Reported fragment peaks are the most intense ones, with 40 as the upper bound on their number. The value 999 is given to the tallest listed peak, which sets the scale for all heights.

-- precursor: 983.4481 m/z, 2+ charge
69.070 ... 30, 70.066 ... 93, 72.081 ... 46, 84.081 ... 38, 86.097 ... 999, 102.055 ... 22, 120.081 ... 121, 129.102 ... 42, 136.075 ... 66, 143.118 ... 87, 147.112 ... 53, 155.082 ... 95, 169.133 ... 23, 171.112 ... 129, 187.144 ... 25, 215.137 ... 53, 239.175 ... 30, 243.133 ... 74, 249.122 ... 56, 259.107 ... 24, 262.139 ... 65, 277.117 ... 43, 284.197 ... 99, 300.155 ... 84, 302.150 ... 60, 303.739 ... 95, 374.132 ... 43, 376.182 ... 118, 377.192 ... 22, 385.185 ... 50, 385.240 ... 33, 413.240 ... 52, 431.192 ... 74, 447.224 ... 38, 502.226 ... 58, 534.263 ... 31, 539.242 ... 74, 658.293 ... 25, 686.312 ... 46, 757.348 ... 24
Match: LGIEFDSFNGEAFYNDK
Reliability: high
Next best: nothing close
Modified residues: none
Monoisotopic mass: 1964.8792 Da
Mass error: +1.2 ppm
Protein: Arginine--tRNA ligase (argS, A0ABM9MSD0)
Position in protein: 246-262
Stretches of unproven order: L1-G2, F5-E11
Annotation: 86.097: imm L/I; 171.112: b2; 120.081: imm F; 376.182: y3; 284.197: b3; 143.118: a2; 300.155: internal GIE; 539.242: y4; 243.133: internal IE; 136.075: imm Y; 262.139: y2; 249.122: internal EF-CO; 147.112: y1; 215.137: internal IE-CO; 413.240: b4; 686.312: y5; 277.117: internal EF; 129.102: y1-H2O; 447.224: internal GIEF; 84.081: imm K-NH3; 385.240: a4; 259.107: internal EF-H2O; 757.348: y6; 102.055: imm E

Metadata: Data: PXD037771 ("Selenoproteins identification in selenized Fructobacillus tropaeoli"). The material is from Fructobacillus tropaeoli. Digestion of the proteins employed trypsin. Instrument = Q Exactive HF; fragmentation = HCD.